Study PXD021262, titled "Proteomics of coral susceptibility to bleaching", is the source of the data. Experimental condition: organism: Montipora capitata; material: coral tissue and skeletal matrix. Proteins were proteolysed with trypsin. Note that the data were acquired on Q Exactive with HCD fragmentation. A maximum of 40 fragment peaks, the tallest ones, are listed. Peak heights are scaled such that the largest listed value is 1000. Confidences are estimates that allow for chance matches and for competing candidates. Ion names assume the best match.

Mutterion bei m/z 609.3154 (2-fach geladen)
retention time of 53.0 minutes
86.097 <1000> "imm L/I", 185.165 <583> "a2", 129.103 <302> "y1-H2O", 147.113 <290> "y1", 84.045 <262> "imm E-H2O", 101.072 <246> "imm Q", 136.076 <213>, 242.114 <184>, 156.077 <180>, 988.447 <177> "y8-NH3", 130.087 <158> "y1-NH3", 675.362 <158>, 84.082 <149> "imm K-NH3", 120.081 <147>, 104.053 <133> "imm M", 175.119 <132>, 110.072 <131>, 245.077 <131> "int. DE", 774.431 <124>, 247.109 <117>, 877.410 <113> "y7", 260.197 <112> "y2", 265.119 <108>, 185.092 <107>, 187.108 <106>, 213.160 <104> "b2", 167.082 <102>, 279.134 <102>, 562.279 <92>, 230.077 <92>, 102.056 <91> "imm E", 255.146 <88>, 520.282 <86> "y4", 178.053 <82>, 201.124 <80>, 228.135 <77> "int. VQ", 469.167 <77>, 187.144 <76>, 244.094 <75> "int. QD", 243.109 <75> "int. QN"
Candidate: LVQNQDEMIK
Assignment confidence: 50%
Lower-ranked matches: LVQNQDEMLK (50%)
These differ only by I and L, which have the same mass.
Measured neutral mass: 1216.616 Da